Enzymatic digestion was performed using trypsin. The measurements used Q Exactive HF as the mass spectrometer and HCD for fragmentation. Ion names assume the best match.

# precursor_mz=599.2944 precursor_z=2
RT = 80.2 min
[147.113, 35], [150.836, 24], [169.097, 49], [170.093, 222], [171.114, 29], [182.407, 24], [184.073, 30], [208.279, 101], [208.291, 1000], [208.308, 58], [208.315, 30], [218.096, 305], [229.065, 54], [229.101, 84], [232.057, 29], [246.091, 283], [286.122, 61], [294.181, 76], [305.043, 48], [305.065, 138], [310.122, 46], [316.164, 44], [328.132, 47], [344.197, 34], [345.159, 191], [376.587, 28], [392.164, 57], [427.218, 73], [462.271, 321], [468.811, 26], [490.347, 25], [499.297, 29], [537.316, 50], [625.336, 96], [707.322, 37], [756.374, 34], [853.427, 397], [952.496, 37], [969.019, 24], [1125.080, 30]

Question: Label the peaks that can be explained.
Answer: y1 147.113; y2 294.181; y4 462.271; y5 625.336; y6 756.374; y7 853.427; y7^2 427.218; y8 952.496; b2 246.091; b3 345.159; b2-NH3 229.065; b3-NH3 328.132; a2 218.096; internal PA 169.097; internal PM 229.101; internal PAF 316.164; internal PMY 392.164; internal PMYPAF 707.322

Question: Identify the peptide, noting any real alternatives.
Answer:
1) NMVPMYPAFK: 99%

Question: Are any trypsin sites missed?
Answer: No missed cleavages.

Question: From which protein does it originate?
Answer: Autotaxin (Enpp2, Q9R1E6), residues 700 to 709.

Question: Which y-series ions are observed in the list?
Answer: y1, y2, y4, y5, y6, y7 and y8.

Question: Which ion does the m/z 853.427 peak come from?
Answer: What appears at m/z 853.427 is y7, namely the last 7 residues (PMYPAFK), charge 1+.